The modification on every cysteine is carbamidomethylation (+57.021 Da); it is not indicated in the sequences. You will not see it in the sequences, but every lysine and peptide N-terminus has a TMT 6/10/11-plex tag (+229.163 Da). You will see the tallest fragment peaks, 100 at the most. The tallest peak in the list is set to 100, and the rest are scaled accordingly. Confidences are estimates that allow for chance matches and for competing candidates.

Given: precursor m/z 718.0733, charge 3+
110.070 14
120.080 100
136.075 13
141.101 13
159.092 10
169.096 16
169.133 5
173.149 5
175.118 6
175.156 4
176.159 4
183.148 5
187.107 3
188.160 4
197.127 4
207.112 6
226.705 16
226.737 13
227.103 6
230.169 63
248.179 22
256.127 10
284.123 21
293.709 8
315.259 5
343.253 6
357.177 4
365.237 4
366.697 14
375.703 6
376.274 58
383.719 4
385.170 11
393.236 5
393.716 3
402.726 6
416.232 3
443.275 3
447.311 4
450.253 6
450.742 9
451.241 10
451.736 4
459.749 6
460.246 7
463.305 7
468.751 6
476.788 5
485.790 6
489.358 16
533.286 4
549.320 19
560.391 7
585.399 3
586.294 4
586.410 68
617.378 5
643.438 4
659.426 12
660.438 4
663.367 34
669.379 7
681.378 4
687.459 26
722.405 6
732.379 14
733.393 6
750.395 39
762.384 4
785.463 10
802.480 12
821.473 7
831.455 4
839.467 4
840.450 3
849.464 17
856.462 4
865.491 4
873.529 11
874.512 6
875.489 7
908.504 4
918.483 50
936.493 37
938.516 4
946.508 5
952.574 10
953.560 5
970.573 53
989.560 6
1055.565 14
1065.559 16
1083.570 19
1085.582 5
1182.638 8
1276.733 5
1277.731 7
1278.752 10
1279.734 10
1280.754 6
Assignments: 120.080 Imm-F, 136.075 Imm-Y, 141.101 int(PA-CO), 169.096 int(PA), 169.133 int(VP-CO), 187.107 int(SV), 197.127 int(VP), 230.169 whole tag, 284.123 int(PAD), 293.709 y3²⁺, 365.237 a1, 376.274 y1, 385.170 int(PADT), 393.236 b1, 450.253 b2, 476.788 y7-H2O²⁺, 485.790 y7²⁺, 489.358 y2, 549.320 b3, 586.410 y3, 663.367 b4, 687.459 y4, 722.405 a5, 732.379 b5-H2O, 733.393 b5-H2O+i, 750.395 b5, 785.463 y5-NH3, 802.480 y5, 821.473 a6, 831.455 b6-H2O, 849.464 b6, 873.529 y6, 908.504 a7, 918.483 b7-H2O, 936.493 b7, 952.574 y7-H2O, 953.560 y7-NH3, 970.573 y7, 1055.565 a8, 1065.559 b8-H2O, 1083.570 b8, 1182.638 b9
Rank 1: YGVNSVSFVPADTPLK (confidence 0.99)
Formula: C94[13C]8H160N20[15N]2O28 | Calculated mass: 2151.1982 Da | Explained intensity: 69% | Bond coverage: 15 of 15 | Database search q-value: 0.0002 | Stretches of unproven order: none

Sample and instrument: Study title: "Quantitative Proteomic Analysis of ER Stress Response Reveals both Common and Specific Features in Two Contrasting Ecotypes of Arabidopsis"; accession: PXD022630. Species: Arabidopsis thaliana. The sample: material: whole seedlings. The proteins underwent trypsin digestion. Setup: Q Exactive, HCD.